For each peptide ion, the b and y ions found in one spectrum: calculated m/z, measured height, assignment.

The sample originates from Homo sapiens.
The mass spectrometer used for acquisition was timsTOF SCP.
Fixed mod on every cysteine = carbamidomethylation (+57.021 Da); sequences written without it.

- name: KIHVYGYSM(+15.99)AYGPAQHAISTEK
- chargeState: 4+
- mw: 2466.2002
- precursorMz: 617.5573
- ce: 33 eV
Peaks
1301.648; 5 "y12"
1138.585; 39 "y11"
1095.529; 38 "b9"
1081.564; 12 "y10"
984.511; 65 "y9"
948.494; 32 "b8"
913.474; 75 "y8"
861.462; 67 "b7"
803.880; 64 "y15^2"
785.415; 32 "y7"
698.398; 38 "b6"
686.846; 38 "y13^2"
651.328; 54 "y12^2"
648.356; 69 "y6"
641.377; 58 "b5"
583.787; 62 "b10^2"
577.319; 44 "y5"
569.796; 100 "y11^2"
548.268; 49 "b9^2"
541.285; 58 "y10^2"
478.314; 48 "b4"
474.751; 75 "b8^2"
464.235; 88 "y4"
431.235; 69 "b7^2"
393.211; 65 "y7^2"
379.245; 64 "b3"
349.703; 48 "b6^2"
276.155; 39 "y2"

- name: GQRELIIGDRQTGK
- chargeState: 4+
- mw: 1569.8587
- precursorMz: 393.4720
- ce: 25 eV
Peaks
874.474; 30 "y8"
761.390; 27 "y7"
704.369; 8 "y6"
697.399; 70 "b6"
615.346; 21 "y11^2"
589.342; 49 "y5"
584.315; 44 "b5"
471.231; 34 "b4"
437.741; 70 "y8^2"
381.199; 100 "y7^2"
352.688; 40 "y6^2"
342.188; 53 "b3"
305.182; 30 "y3"
295.174; 42 "y5^2"

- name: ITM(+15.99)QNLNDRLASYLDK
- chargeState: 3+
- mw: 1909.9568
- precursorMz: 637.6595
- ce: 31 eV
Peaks
946.430; 49 "b8"
899.444; 89 "y15^2"
848.920; 72 "y14^2"
831.403; 41 "b7"
775.402; 70 "y13^2"
711.373; 83 "y12^2"
687.346; 100 "b12^2"
625.319; 59 "y5"
604.276; 52 "b5"
597.809; 83 "y10^2"
540.788; 59 "y9^2"
490.233; 42 "b4"
483.274; 65 "y8^2"
362.174; 41 "b3"

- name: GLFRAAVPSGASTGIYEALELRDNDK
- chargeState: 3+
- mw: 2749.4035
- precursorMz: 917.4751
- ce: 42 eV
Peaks
1385.754; 36 "b15"
1272.670; 41 "b14"
1215.648; 16 "b13"
1202.601; 32 "y10"
1073.559; 39 "y9"
1027.568; 30 "b11"
1002.521; 28 "y8"
996.015; 56 "b20^2"
931.494; 54 "b19^2"
926.458; 38 "y17^2"
899.510; 25 "b9"
889.437; 56 "y7"
839.433; 51 "b17^2"
774.912; 17 "b16^2"
768.389; 92 "y13^2"
760.395; 77 "y6"
715.425; 30 "b7"
693.380; 44 "b15^2"
683.336; 55 "y11^2"
647.311; 53 "y5"
636.838; 58 "b14^2"
616.357; 49 "b6"
608.328; 90 "b13^2"
601.804; 100 "y10^2"
501.764; 85 "y8^2"
262.140; 51 "y2"

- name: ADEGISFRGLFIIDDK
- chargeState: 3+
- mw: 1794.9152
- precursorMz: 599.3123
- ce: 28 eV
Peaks
1223.678; 23 "y10"
1046.526; 32 "b10"
920.509; 30 "y8"
862.946; 55 "y15^2"
825.412; 24 "b15^2"
805.433; 84 "y14^2"
767.899; 54 "b14^2"
750.403; 94 "y6"
740.912; 100 "y13^2"
712.401; 60 "y12^2"
655.859; 54 "y11^2"
612.343; 46 "y10^2"
603.335; 27 "y5"
573.251; 49 "b6"
490.251; 71 "y4"
377.167; 48 "y3"
373.135; 47 "b4"
262.140; 72 "y2"

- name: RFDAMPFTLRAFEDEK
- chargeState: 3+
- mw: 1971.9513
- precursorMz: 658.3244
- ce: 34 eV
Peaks
1352.684; 44 "y11"
1108.563; 37 "y9"
913.930; 64 "b15^2"
894.432; 44 "y7"
865.403; 52 "b7"
849.409; 100 "b14^2"
791.895; 52 "b13^2"
777.885; 6 "y13^2"
742.366; 58 "y12^2"
738.330; 31 "y6"
727.374; 51 "b12^2"
621.281; 45 "b5"
618.321; 87 "b10^2"
540.271; 53 "b9^2"
520.225; 38 "y4"
490.241; 45 "b4"
483.729; 79 "b8^2"
433.205; 30 "b7^2"
419.204; 73 "b3"
391.182; 50 "y3"
276.155; 79 "y2"

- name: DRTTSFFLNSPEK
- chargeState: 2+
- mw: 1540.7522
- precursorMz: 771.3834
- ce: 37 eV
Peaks
1395.654; 27 "b12"
1169.584; 8 "y10"
1169.559; 24 "b10"
1082.526; 8 "b9"
968.484; 18 "b8"
855.400; 26 "b7"
708.331; 33 "b6"
687.367; 26 "y6"
574.283; 24 "y5"
561.263; 28 "b5"
460.240; 55 "y4"
373.208; 100 "y3"
373.183; 24 "b3"
276.155; 29 "y2"

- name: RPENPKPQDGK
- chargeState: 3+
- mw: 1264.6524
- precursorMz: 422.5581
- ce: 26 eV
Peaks
594.299; 39 "b5"
544.273; 42 "y5"
531.770; 81 "b9^2"
497.247; 100 "b4"
474.257; 85 "b8^2"
383.204; 70 "b3"
319.161; 60 "y3"

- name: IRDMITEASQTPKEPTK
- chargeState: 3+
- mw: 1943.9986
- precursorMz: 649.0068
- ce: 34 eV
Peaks
1246.610; 41 "b11"
1145.562; 27 "b10"
1086.579; 35 "y10"
1017.503; 46 "b9"
1015.542; 16 "y9"
930.471; 44 "b8"
928.510; 44 "y8"
899.954; 44 "b16^2"
859.434; 36 "b7"
838.414; 50 "y15^2"
800.904; 57 "b14^2"
800.451; 49 "y7"
730.392; 47 "b6"
699.404; 51 "y6"
629.344; 72 "b5"
623.808; 74 "b11^2"
602.351; 51 "y5"
573.285; 59 "b10^2"
516.260; 24 "b4"
509.255; 72 "b9^2"
508.275; 77 "y9^2"
474.256; 48 "y4"
465.739; 58 "b8^2"
464.759; 91 "y8^2"
430.221; 51 "b7^2"
400.729; 44 "y7^2"
385.219; 100 "b3"
365.699; 57 "b6^2"
350.205; 66 "y6^2"
345.213; 41 "y3"
301.679; 74 "y5^2"
270.192; 52 "b2"

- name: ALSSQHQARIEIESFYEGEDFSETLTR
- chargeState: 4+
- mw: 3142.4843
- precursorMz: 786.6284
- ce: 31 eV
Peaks
1283.575; 49 "y11"
1154.532; 61 "y10"
1146.032; 40 "b20^2"
1088.519; 79 "b19^2"
1023.998; 66 "b18^2"
995.487; 43 "b17^2"
968.468; 38 "y8"
930.966; 66 "b16^2"
853.441; 49 "y7"
849.434; 51 "b15^2"
775.900; 77 "b14^2"
732.384; 43 "b13^2"
723.823; 77 "y12^2"
706.373; 100 "y6"
667.862; 50 "b12^2"
642.291; 53 "y11^2"
619.341; 51 "y5"
577.770; 76 "y10^2"
546.799; 83 "b10^2"
490.298; 100 "y4"
427.224; 74 "y7^2"
389.251; 42 "y3"
276.167; 34 "y2"

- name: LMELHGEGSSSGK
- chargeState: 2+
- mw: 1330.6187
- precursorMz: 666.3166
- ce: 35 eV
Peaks
1218.542; 21 "y12"
1128.499; 17 "b11"
1087.501; 21 "y11"
958.459; 35 "y10"
954.435; 23 "b9"
867.403; 11 "b8"
845.375; 35 "y9"
810.381; 27 "b7"
708.316; 100 "y8"
681.339; 33 "b6"
651.294; 21 "y7"
624.317; 31 "b5"
522.252; 35 "y6"
487.258; 40 "b4"
465.230; 34 "y5"
378.198; 36 "y4"
374.174; 65 "b3"
291.166; 30 "y3"
245.132; 36 "b2"

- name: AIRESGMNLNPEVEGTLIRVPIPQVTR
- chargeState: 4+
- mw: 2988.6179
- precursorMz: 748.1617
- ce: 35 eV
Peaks
1312.631; 46 "b12"
1260.684; 28 "y23^2"
1086.536; 39 "b10"
1009.573; 54 "y18^2"
972.493; 24 "b9"
952.552; 65 "y17^2"
904.025; 42 "y16^2"
859.409; 50 "b8"
839.504; 24 "y15^2"
810.483; 45 "y7"
789.970; 68 "y14^2"
745.366; 39 "b7"
725.449; 74 "y13^2"
696.938; 81 "y12^2"
614.326; 49 "b6"
600.346; 32 "y5"
589.872; 61 "y10^2"
557.304; 45 "b5"
543.772; 62 "b10^2"
486.750; 100 "b9^2"
430.208; 71 "b8^2"

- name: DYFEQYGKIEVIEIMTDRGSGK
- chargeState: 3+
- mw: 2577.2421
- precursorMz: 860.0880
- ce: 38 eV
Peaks
1144.549; 33 "b19^2"
1093.531; 40 "y10"
1077.049; 49 "y19^2"
1012.528; 62 "y18^2"
964.488; 49 "y9"
866.967; 51 "y16^2"
851.404; 31 "y8"
807.888; 51 "b13^2"
720.363; 36 "y7"
686.825; 47 "b11^2"
683.267; 54 "b5"
653.345; 30 "y12^2"
637.290; 56 "b10^2"
603.811; 51 "y11^2"
555.209; 35 "b4"
504.289; 47 "y5"
482.748; 72 "y9^2"
426.166; 30 "b3"
279.098; 100 "b2"

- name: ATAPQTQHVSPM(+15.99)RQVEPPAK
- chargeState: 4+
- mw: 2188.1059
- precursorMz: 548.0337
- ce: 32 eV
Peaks
1168.614; 28 "y10"
924.973; 45 "y16^2"
860.944; 76 "y15^2"
810.420; 57 "y14^2"
746.390; 40 "y13^2"
677.861; 31 "y12^2"
633.301; 27 "b12^2"
628.327; 63 "y11^2"
584.811; 65 "y10^2"
541.298; 40 "y5"
536.284; 48 "y9^2"
511.257; 38 "b10^2"
462.767; 75 "y8^2"
412.255; 100 "y4"